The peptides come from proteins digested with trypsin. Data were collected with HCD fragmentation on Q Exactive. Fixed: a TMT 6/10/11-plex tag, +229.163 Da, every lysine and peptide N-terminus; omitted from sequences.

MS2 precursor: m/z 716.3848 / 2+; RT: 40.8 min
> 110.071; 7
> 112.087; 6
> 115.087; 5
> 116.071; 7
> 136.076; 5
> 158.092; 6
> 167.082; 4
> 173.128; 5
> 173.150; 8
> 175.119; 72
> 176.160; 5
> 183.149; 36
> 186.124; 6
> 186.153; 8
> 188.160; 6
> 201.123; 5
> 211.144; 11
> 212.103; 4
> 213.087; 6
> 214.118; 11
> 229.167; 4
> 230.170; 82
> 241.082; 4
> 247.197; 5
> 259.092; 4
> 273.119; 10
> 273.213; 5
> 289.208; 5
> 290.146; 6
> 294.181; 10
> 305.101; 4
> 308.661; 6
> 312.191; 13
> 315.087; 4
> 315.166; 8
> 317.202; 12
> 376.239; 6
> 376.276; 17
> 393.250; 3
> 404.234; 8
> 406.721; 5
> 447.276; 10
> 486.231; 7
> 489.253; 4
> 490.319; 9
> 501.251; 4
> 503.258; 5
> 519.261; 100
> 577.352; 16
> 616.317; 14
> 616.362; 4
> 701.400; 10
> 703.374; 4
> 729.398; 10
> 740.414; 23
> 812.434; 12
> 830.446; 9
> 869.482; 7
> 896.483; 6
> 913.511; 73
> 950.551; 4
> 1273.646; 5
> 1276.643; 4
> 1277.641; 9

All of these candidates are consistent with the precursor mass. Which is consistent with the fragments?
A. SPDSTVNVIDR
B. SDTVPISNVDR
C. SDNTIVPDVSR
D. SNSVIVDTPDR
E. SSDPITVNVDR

Option: E; peptide: SSDPITVNVDR. Number of matched b and y ions: 4 for A, 6 for B, 2 for C, 3 for D and 11 for E.

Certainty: 99%
Labelled peaks:
imm R-NH3	112.087
y1-NH3	158.092
internal TV-CO	173.128
y1	175.119
internal PI-CO	183.149
internal VN-CO	186.124
internal TV	201.123
internal PI	211.144
internal DP	213.087
internal VN	214.118
whole tag	230.170
y2-NH3	273.119
a1	289.208
y2	290.146
internal PIT-H2O	294.181
internal PIT	312.191
internal TVN	315.166
b1	317.202
a2	376.239
b2	404.234
y4-NH3	486.231
b3-H2O	501.251
y4	503.258
b3	519.261
b4	616.317
a5	701.400
y6	703.374
b5	729.398
b6-H2O	812.434
b6	830.446
y8-NH3	896.483
y8	913.511